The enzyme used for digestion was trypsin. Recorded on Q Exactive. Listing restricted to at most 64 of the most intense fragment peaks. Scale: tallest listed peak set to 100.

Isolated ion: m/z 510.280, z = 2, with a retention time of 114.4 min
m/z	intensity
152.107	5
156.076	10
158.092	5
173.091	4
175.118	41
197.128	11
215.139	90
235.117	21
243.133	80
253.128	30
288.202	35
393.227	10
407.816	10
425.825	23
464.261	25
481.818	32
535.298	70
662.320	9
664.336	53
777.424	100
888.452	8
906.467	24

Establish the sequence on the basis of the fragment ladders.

From precursor m/z 510.280 and charge 2+, the neutral mass comes to 1018.545 Da.

In the y series, reading runs from the C-terminus and begins at water plus a proton (19.018):
y1 175.118: +156.100 = R
y3 393.227: +218.109 = a gap that fits A + F (order open)
y4 464.261: +71.034 = A
y5 535.298: +71.037 = A
y6 664.336: +129.038 = E
y7 777.424: +113.088 = L/I
y8 906.467: +129.043 = E
Subtract the last y ion from the whole peptide (MH+): 113.09 = L/I

So far the sequence reads LELEAA{218.109}R, with masses in place of the unread parts. I and L are not distinguished.

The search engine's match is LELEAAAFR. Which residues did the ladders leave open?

- AF: calculated 218.106, observed 218.109
Calculated mass 1018.545 Da; observed 1018.545 Da.

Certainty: near certain
Annotation:
| m/z | ion |
|---|---|
| 158.092 | y1-17 |
| 175.118 | y1 |
| 215.139 | a2 |
| 243.133 | b2 |
| 393.227 | y3 |
| 464.261 | y4 |
| 535.298 | y5 |
| 664.336 | y6 |
| 777.424 | y7 |
| 888.452 | y8-18 |
| 906.467 | y8 |